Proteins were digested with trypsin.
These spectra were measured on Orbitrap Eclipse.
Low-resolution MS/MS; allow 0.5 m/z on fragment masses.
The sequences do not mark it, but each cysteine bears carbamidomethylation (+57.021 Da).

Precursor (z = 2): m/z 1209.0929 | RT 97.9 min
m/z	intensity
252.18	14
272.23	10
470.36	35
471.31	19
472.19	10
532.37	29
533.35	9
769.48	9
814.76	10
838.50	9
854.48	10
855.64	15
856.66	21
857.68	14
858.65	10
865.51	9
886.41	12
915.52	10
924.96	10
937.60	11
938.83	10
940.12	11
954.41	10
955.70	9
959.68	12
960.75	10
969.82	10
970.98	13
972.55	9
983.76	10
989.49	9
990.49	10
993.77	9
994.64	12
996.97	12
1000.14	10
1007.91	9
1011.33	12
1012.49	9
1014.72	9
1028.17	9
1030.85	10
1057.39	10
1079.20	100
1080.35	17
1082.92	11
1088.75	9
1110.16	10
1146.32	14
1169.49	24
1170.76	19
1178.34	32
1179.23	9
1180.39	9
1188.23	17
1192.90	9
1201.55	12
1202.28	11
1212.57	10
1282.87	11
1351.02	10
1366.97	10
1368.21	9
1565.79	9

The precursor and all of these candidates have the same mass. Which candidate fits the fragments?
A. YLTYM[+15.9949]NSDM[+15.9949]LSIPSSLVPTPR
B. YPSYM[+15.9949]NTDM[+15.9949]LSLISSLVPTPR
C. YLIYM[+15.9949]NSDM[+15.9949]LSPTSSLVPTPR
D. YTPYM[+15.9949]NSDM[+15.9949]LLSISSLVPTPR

Selected: B, YPSYM[+15.9949]NTDM[+15.9949]LSLISSLVPTPR. b and y ions matched: 7 for A, 10 for B, 6 for C and 8 for D.

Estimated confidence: near certain, 99%
Fragment matches:
m/z 272.23: y2
m/z 470.36: y4
m/z 769.48: y7
m/z 856.66: y8
m/z 969.82: y9
m/z 1082.92: y10
m/z 1282.87: y12
m/z 954.41: y17(2+)
m/z 1079.20: y19(2+)
m/z 838.50: y8-18
m/z 857.68: y8 13C